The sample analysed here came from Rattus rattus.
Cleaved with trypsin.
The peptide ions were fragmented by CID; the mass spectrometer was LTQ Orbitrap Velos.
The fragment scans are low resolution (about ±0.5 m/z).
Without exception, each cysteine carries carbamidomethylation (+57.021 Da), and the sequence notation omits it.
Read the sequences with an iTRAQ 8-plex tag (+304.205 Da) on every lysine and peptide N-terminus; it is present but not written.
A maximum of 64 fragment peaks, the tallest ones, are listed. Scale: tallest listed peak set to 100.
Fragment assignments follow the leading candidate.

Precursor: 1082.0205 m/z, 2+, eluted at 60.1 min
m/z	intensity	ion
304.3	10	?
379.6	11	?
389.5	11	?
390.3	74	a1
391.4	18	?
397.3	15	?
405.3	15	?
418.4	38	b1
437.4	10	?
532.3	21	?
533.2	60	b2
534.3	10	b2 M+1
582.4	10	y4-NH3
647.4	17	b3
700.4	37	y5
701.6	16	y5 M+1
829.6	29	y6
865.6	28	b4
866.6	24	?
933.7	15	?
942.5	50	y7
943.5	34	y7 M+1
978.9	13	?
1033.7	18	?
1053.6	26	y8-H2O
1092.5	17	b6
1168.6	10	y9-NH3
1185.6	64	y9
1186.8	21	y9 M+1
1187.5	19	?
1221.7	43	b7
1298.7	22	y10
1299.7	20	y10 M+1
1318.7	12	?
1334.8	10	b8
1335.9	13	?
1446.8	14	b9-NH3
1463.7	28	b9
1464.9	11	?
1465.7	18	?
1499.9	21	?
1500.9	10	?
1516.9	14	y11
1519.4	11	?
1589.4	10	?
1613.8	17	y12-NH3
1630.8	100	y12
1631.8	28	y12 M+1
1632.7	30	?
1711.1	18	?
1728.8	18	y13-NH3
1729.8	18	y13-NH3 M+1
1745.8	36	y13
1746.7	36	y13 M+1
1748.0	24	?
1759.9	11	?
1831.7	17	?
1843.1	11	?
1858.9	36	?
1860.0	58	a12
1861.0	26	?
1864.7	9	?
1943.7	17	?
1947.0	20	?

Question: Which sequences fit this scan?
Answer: LDNW(diox)LNELETYCTR
Estimated confidence: 90%

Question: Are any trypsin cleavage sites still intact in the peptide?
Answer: Zero.

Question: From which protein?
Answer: Ras-related protein Rab-18 (Rab18, Q5EB77, Rattus norvegicus), residues 99 to 112.